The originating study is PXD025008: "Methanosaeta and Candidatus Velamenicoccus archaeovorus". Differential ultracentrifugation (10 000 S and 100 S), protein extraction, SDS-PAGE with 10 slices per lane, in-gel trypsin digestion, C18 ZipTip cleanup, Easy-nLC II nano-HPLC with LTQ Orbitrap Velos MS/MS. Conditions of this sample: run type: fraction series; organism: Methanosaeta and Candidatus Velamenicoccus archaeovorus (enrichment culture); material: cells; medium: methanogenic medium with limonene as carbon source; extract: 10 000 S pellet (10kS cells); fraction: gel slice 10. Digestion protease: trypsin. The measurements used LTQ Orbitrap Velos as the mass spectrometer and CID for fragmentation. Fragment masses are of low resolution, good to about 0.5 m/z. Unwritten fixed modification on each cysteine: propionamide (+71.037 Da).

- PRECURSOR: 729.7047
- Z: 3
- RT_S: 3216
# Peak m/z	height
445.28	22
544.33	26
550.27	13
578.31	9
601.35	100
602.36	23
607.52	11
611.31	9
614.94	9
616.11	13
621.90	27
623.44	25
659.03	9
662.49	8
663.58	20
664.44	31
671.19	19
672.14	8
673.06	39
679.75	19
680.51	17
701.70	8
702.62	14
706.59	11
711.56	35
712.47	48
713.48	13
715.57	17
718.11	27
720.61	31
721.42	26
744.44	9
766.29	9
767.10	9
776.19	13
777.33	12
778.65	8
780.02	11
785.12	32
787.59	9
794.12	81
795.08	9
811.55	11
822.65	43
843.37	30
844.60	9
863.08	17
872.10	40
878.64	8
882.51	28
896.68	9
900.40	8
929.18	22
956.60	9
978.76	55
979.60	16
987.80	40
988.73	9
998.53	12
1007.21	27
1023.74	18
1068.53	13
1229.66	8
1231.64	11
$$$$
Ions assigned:
445.28,y4
544.33,y5
601.35,y6
843.37,y8
956.60,y9
987.80,y18^2+
1231.64,b11
673.06,b12^2+
794.12,b14^2+
822.65,b15^2+
872.10,b16^2+
929.18,b17^2+
978.76,b18^2+
1007.21,b19^2+
720.61,b13-18^2+
785.12,b14-18^2+
602.36,y6 isotope
Sequences that fit:
1. VNSYSEVHDSILLEGVNVGR [confident]
Precursor error: -2.1 ppm | Cleavages seen: 9 of 19 | Measured neutral mass: 2186.092 Da | Order not shown by the fragments: V1-N2, S3-I11, L13-E14